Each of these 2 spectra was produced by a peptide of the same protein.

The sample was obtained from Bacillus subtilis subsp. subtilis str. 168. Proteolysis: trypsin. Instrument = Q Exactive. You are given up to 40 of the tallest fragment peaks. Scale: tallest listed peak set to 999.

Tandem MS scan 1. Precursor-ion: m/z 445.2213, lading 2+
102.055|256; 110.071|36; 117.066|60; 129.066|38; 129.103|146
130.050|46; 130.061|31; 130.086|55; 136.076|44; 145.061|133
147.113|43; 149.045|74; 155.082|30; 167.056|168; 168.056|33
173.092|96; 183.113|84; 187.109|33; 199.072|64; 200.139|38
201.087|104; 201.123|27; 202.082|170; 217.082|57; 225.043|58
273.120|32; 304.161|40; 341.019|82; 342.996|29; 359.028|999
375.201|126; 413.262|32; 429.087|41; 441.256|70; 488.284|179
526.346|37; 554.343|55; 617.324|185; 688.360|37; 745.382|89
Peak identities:
304.161: y2 +Q(deam)R
375.201: y3 +A
488.284: y4 +L
617.324: y5 +E
688.360: y6 +A
745.382: y7 +G
145.061: b2 +SG
202.082: b3 +G
273.120: b4 +A
117.066: a2
102.055: Imm-E
Peptide candidates:
* SGGAELAQ(deam)R [near certain]

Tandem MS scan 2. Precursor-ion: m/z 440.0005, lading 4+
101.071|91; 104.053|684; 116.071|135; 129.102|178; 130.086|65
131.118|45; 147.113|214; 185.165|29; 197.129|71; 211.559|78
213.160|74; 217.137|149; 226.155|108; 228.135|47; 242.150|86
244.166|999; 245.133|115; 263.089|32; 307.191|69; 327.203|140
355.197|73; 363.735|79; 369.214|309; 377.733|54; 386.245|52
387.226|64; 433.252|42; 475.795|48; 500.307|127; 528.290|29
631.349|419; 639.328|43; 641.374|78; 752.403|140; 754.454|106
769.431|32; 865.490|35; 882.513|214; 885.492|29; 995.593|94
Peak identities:
147.113: y1 +K
244.166: y2 +P
387.226: y3 +E(me)
500.307: y4 +I
631.349: y5 +M
528.290: b4
641.374: b5 +I
754.454: b6 +L
377.733: b6 2+
882.513: b7 +Q
995.593: b8 +L
129.102: y1-H2O
130.086: y1-NH3
226.155: y2-H2O
369.214: y3-H2O
865.490: b7-NH3
433.252: b7-NH3 2+
217.137: internal-LM-CO
242.150: internal-LQ
245.133: internal-LM
263.089: internal-MM
101.071: Imm-Q
104.053: Imm-M
Peptide candidates:
* KRNEILQLMMIE(me)PK [very likely]

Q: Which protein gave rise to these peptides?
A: Vegetative protein 296 (sufC, P80866).

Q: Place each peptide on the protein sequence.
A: KRNEILQLMMIEPK (154-167), SGGAELAQR (229-237).

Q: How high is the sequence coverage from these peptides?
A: 9% of the protein: 23 of 261 residues.